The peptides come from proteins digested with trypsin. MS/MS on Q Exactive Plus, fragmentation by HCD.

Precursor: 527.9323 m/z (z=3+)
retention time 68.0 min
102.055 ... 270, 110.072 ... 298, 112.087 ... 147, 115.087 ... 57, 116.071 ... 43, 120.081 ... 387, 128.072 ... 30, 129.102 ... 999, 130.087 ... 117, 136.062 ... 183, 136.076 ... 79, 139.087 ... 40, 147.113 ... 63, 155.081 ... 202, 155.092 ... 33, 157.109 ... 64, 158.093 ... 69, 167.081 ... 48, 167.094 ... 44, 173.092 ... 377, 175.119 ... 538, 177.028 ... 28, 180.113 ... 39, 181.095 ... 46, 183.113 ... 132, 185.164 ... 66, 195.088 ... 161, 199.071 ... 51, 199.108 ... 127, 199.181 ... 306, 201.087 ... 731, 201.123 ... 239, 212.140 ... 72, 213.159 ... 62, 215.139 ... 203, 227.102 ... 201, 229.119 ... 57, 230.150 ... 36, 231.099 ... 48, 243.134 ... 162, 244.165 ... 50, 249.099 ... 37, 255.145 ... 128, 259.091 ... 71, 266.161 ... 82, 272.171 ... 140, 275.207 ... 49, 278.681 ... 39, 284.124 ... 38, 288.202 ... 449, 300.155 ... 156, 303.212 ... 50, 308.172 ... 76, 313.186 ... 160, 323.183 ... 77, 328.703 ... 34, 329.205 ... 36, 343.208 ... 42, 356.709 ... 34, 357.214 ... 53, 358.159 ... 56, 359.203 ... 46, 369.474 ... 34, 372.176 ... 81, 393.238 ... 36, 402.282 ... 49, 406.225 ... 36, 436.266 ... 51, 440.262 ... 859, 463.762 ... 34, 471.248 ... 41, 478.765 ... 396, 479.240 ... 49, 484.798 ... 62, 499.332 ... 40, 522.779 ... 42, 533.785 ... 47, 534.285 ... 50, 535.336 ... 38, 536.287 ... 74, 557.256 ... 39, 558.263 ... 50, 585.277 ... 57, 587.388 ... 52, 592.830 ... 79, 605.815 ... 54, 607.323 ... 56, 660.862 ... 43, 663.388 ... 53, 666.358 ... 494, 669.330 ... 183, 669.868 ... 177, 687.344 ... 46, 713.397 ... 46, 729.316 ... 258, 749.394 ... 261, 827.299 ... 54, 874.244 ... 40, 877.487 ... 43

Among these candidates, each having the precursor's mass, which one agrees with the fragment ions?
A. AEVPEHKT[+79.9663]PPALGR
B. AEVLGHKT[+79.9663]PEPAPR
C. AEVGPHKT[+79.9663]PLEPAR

The answer is B. Matched b and y ions: 3 for A, 9 for B and 4 for C.

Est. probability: 99%
Peak annotations: 102.055 -> E immonium; 110.072 -> H immonium; 112.087 -> R-NH3 immonium; 157.109 -> y1-H2O; 158.093 -> y1-NH3; 173.092 -> a2; 175.119 -> y1; 201.087 -> b2; 255.145 -> y2-NH3; 272.171 -> y2; 300.155 -> b3; 308.172 -> int(LGH); 323.183 -> int(GHK); 343.208 -> y3; 359.203 -> b7-H2O^2; 436.266 -> int(LGHK); 440.262 -> y4; 522.779 -> b10-H3PO4^2; 536.287 -> y10-H3PO4^2; 585.277 -> y10^2; 592.830 -> y11-H3PO4^2; 607.323 -> b6; 666.358 -> y6; 749.394 -> y7-H3PO4; 877.487 -> y8-H3PO4